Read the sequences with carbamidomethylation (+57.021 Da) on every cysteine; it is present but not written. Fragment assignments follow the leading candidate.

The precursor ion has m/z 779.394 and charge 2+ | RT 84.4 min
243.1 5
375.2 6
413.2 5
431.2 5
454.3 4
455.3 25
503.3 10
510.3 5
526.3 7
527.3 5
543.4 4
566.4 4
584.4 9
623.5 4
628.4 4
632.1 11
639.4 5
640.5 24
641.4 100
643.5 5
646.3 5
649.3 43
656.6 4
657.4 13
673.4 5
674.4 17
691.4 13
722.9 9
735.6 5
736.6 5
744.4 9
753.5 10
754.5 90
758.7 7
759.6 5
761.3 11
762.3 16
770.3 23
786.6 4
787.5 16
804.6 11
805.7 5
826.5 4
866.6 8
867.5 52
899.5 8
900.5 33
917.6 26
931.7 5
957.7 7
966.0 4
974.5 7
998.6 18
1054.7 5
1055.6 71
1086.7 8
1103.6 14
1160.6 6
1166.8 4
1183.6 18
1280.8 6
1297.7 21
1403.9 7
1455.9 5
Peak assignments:
455.3 → y4
584.4 → y5
641.4 → y6
754.5 → y7
867.5 → y8
998.6 → y9
1055.6 → y10
1183.6 → y11
1297.7 → y12
649.3 → y12^2+
722.9 → y13^2+
375.2 → b3
503.3 → b4
691.4 → b6
804.6 → b7
917.6 → b8
974.5 → b9
1103.6 → b10
1160.6 → b11
1403.9 → b13
566.4 → y5-H2O
623.5 → y6-H2O
640.5 → y12-H2O^2+
243.1 → b2-H2O
543.4 → b5-NH3
673.4 → b6-H2O
674.4 → b6-NH3
786.6 → b7-H2O
787.5 → b7-NH3
899.5 → b8-H2O
900.5 → b8-NH3
957.7 → b9-NH3
1086.7 → b10-NH3
770.3 → precursor-H2O^2+
805.7 → b7 13C
Suggested sequence: LFNQGMILGEGNEK(+8.01)
Estimated confidence: firm, 99%
Mods: a heavy SILAC label on K14
Calculated mass: 1556.7748 Da
Share of listed intensity explained: 79%
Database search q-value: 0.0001
Protein match: Leucine--tRNA ligase (leuS, A6QHU1)

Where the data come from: Sample origin: Staphylococcus aureus subsp. aureus str. Newman. Proteolysis: trypsin. Ion dissociation was performed by CID. Fragment masses are of low resolution, good to about 0.5 m/z.